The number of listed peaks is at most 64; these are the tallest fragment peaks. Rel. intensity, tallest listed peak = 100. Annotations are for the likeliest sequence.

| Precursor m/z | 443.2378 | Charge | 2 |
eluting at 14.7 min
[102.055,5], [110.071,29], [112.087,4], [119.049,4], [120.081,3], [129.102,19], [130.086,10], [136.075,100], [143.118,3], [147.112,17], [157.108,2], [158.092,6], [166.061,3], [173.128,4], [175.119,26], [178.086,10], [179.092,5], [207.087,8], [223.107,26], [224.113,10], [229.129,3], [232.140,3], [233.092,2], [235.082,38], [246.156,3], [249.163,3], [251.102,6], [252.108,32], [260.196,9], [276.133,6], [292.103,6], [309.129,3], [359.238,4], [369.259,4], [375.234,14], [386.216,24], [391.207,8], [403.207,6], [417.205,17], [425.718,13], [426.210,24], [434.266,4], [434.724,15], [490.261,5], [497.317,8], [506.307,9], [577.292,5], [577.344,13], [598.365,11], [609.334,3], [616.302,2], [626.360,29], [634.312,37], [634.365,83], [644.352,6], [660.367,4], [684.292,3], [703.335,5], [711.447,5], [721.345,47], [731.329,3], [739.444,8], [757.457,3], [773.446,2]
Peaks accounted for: y1 175.119 | y2 246.156 | y3 359.238 | y4 506.307 | y5 577.344 | y6 634.365 | y7 2+ 386.216 | b2 252.108 | b3 309.129 | y1-H2O 157.108 | y1-NH3 158.092 | y2-NH3 229.129 | b2-NH3 235.082 | b3-NH3 292.103 | a2 224.113 | parent-NH3 2+ 434.724 | internal GAF 276.133 | immonium H 110.071 | immonium R-NH3 112.087 | immonium F 120.081
Proposed peptide: NHGAFLAR - very strong, 99%
PTMs: none
Formula: C39H60N14O10
Calculated mass: 884.4617 Da
Precursor mass error: -0.7 ppm
Cleavages seen: 7 of 7
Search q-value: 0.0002
Observed mass: 884.461 Da

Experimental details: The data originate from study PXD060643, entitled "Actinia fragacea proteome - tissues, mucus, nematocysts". Material from Actinia fragacea was analysed. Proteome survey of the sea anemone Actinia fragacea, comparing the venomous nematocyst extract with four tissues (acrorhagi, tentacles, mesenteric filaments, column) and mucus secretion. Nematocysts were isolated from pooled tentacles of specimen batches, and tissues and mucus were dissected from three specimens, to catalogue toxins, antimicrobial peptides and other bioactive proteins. Recorded for this sample: material: nematocysts; extract: SDT buffer protein extract, trypsin digest. Proteolytic enzyme: trypsin. The mass spectrometer was Q Exactive HF.